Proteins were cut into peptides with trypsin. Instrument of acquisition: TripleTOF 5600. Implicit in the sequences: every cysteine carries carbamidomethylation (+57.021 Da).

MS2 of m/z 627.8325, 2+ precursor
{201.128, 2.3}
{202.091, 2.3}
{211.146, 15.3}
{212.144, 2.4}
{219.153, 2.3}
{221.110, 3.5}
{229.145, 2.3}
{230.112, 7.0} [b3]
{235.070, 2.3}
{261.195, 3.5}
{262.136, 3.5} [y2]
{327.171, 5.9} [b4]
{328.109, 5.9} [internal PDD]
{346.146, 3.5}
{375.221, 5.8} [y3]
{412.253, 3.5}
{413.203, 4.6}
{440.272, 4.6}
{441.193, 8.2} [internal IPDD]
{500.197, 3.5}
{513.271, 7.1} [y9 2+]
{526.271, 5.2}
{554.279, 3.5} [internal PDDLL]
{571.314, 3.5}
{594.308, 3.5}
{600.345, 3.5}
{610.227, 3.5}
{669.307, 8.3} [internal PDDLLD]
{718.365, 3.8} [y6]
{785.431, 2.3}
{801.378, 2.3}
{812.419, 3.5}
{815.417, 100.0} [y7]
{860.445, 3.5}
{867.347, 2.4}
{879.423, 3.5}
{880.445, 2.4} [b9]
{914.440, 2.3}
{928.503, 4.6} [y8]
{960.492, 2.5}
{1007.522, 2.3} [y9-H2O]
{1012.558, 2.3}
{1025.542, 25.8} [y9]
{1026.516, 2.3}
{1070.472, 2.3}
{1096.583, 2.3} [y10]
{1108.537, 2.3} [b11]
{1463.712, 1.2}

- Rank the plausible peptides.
  TGAPIPDDLLDK [confident, 99%]